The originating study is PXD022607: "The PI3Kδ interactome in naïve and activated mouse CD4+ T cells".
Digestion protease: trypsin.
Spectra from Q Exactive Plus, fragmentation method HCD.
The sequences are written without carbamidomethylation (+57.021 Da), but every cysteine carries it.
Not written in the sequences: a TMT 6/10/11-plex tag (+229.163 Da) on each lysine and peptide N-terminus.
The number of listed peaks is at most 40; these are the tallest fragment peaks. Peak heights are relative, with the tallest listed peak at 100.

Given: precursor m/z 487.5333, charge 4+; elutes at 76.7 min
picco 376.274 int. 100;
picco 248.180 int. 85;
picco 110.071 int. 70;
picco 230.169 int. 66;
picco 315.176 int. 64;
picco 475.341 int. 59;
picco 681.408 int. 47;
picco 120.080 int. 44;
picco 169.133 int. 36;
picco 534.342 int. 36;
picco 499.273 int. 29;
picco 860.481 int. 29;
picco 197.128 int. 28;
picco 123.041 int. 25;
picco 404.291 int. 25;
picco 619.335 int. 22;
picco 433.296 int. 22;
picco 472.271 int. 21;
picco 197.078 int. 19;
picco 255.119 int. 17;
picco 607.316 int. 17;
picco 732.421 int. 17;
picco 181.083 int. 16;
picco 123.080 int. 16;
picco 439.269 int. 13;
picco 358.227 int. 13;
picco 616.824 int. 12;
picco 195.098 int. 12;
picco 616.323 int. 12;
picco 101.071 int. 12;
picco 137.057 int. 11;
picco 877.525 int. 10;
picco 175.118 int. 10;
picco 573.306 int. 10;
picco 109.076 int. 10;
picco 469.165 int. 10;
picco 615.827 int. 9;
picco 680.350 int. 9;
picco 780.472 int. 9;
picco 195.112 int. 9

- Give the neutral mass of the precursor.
  It is 1946.104 Da, since (m/z − 1.00728) × 4 gives that value.

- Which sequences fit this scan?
  QNFIQHFSQIVK
Estimated confidence: near certain, 99%

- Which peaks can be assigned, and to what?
  376.27 y1 | 475.34 y2 | 358.23 b1 | 472.27 b2 | 619.34 b3 | 732.42 b4 | 860.48 b5 | 499.27 b6^2 | 616.32 b8^2 | 680.35 b9^2 | 607.32 b8-H2O^2 | 101.07 imm. Q | 110.07 imm. H | 120.08 imm. F | 230.17 tag ion | 616.82 b8^2+i